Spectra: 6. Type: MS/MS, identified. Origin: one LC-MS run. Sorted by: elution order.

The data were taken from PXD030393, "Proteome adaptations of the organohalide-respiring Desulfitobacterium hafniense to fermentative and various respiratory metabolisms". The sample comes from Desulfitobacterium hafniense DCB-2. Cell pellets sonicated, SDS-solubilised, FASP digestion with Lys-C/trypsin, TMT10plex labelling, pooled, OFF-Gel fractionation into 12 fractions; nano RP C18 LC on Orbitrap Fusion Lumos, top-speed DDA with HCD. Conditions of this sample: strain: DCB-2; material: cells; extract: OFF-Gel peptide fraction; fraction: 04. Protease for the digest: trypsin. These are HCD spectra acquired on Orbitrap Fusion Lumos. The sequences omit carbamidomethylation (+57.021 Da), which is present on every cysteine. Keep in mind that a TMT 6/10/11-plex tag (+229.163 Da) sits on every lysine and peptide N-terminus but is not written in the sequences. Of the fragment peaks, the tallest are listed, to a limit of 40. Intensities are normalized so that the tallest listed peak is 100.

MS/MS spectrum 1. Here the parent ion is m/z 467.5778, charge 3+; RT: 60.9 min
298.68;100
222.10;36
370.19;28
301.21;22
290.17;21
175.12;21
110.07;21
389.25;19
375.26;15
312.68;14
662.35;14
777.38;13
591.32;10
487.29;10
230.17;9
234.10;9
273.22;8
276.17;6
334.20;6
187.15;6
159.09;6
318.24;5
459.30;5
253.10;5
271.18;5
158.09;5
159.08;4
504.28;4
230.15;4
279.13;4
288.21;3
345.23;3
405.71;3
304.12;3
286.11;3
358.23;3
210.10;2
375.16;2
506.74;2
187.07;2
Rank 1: AWHDASDTIR
Confidence: 0.99
Alternative assignments: none
Modifications: only the fixed ones
Calculated monoisotopic mass: 1399.7047 Da
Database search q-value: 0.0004
Organism: Desulfitobacterium hafniense
Peak labels: imm H = 110.07; y1-NH3 = 158.09; int AS = 159.08; imm W = 159.09; y1 = 175.12; int DA = 187.07; intact tag = 230.17; int HD = 253.10; y2-NH3 = 271.18; a1 = 273.22; int SDT-H2O = 286.11; y2 = 288.21; b1 = 301.21; int SDT = 304.12; b3++ = 312.68; b4++ = 370.19; int ASDT = 375.16; y3 = 389.25; b5++ = 405.71; a2 = 459.30; b2 = 487.29; y4 = 504.28; b7++ = 506.74; y5 = 591.32; y6 = 662.35; y7 = 777.38

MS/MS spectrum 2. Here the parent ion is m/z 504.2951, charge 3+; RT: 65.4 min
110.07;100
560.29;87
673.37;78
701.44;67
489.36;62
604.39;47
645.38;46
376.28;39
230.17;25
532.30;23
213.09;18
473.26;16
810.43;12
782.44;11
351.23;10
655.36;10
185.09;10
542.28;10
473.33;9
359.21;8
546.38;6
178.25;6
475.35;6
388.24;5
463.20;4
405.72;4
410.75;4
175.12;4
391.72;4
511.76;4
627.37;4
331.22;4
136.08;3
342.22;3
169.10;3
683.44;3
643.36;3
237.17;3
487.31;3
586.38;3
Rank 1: ENSLHPDLK
Confidence: 0.99
Alternative assignments: none
Modifications: only the fixed ones
Calculated monoisotopic mass: 1509.8557 Da
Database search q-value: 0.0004
Organism: Desulfitobacterium hafniense
Peak labels: imm H = 110.07; int PD-CO = 185.09; int PD = 213.09; intact tag = 230.17; a1 = 331.22; y4-H2O++ = 342.22; y4++ = 351.23; b1 = 359.21; y1 = 376.28; b5++ = 405.72; y5-H2O++ = 410.75; b2 = 473.26; y2 = 489.36; b7++ = 511.76; a3 = 532.30; b3-H2O = 542.28; b3 = 560.29; y3-H2O = 586.38; y3 = 604.39; a4 = 645.38; b4-H2O = 655.36; b4 = 673.37; y4-H2O = 683.44; y4 = 701.44; a5 = 782.44; b5 = 810.43

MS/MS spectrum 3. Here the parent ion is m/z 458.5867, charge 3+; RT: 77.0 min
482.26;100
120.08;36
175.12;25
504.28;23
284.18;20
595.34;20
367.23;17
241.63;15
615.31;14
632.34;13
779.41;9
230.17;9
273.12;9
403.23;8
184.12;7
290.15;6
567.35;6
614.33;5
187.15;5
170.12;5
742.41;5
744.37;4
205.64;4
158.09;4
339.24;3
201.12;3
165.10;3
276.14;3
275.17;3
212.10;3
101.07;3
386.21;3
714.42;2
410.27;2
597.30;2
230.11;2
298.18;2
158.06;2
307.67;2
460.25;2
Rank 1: HDIFQTLDR
Confidence: 0.99
Alternative assignments: none
Modifications: only the fixed ones
Calculated monoisotopic mass: 1372.7302 Da
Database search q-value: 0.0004
Organism: Desulfitobacterium hafniense
Peak labels: imm Q = 101.07; imm F = 120.08; y1-NH3 = 158.09; y1 = 175.12; b1++ = 184.12; int QT-H2O = 212.10; int QT = 230.11; intact tag = 230.17; b2++ = 241.63; y2-NH3 = 273.12; int FQ = 276.14; y2 = 290.15; b3++ = 298.18; y5-H2O++ = 307.67; a1 = 339.24; b1 = 367.23; y3-NH3 = 386.21; y3 = 403.23; b2 = 482.26; y4 = 504.28; a3 = 567.35; b3 = 595.34; y5-H2O = 614.33; y5-NH3 = 615.31; y5 = 632.34; a4 = 714.42; b4 = 742.41; y6 = 779.41

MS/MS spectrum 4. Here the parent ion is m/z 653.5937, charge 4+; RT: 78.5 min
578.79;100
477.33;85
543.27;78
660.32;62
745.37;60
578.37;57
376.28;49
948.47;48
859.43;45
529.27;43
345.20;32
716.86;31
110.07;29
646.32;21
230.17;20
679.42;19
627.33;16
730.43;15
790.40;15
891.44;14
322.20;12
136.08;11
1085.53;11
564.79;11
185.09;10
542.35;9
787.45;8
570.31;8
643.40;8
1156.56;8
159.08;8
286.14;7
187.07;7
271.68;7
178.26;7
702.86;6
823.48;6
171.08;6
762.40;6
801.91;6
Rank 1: DPQGYTGHAYLGIDAGSTTTK
Confidence: 0.99
Alternative assignments: none
Modifications: only the fixed ones
Calculated monoisotopic mass: 2610.3331 Da
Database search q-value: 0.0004
Organism: Desulfitobacterium hafniense
Peak labels: imm H = 110.07; imm Y = 136.08; int TG = 159.08; int DA = 187.07; intact tag = 230.17; int GID = 286.14; b1 = 345.20; y1 = 376.28; y2 = 477.33; b8++ = 543.27; b3 = 570.31; y3 = 578.37; b9++ = 578.79; b4 = 627.33; b10++ = 660.32; y4 = 679.42; b11++ = 716.86; b12++ = 745.37; a5 = 762.40; b5 = 790.40; b13++ = 801.91; y6 = 823.48; b14++ = 859.43; b6 = 891.44; b7 = 948.47; b8 = 1085.53; b9 = 1156.56

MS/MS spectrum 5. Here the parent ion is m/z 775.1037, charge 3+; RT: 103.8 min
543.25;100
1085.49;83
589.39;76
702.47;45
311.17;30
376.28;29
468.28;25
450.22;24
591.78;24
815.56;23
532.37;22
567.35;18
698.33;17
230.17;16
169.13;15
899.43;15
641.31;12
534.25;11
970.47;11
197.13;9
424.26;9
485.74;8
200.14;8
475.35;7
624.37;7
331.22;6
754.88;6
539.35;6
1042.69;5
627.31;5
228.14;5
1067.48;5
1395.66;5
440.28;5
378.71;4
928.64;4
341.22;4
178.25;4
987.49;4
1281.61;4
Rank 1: THVGCDADPVNILLGGVK
Confidence: 0.99
Alternative assignments: none
Modifications: only the fixed ones
Calculated monoisotopic mass: 2322.2771 Da
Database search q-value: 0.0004
Organism: Desulfitobacterium hafniense
Peak labels: int PV-CO = 169.13; int PV = 197.13; int NI-CO = 200.14; int NI = 228.14; intact tag = 230.17; int PVN = 311.17; b1 = 331.22; int NIL = 341.22; y1 = 376.28; int PVNI = 424.26; a2 = 440.28; b6++ = 450.22; b2 = 468.28; y2 = 475.35; b7++ = 485.74; y3 = 532.37; b8-H2O++ = 534.25; a3 = 539.35; b8++ = 543.25; b3 = 567.35; y4 = 589.39; b9++ = 591.78; b4 = 624.37; b10++ = 641.31; b11++ = 698.33; y5 = 702.47; b12++ = 754.88; y6 = 815.56; b6 = 899.43; y7 = 928.64; b7 = 970.47; y8 = 1042.69; b8-H2O = 1067.48; b8 = 1085.49; b10 = 1281.61; b11 = 1395.66

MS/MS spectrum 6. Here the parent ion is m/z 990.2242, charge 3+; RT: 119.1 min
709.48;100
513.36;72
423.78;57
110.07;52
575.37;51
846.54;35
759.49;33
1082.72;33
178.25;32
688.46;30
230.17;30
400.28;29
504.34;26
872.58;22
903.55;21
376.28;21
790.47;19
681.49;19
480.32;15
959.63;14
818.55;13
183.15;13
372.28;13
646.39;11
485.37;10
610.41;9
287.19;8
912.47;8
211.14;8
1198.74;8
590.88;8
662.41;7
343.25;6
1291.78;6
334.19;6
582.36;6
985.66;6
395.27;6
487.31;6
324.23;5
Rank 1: GIIPVHIFGQM[+15.9949]ADM[+15.9949]DPILALAQK
Confidence: 0.99
Alternative assignments: none
Modifications: oxidation on M11 and oxidation on M14
Calculated monoisotopic mass: 2967.6332 Da
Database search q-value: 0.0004
Organism: Desulfitobacterium hafniense
Peak labels: imm H = 110.07; int IP-CO = 183.15; int IP = 211.14; intact tag = 230.17; b1 = 287.19; int IIP = 324.23; int PVH = 334.19; a2 = 372.28; y1 = 376.28; int PILA = 395.27; b2 = 400.28; b6++ = 423.78; b7++ = 480.32; a3 = 485.37; y2-NH3 = 487.31; y2 = 504.34; b3 = 513.36; y3 = 575.37; b9++ = 582.36; b4 = 610.41; b10++ = 646.39; a5 = 681.49; y4 = 688.46; b5 = 709.48; y5 = 759.49; a6 = 818.55; b6 = 846.54; y6 = 872.58; b7 = 959.63; y7 = 985.66; y8 = 1082.72; b10 = 1291.78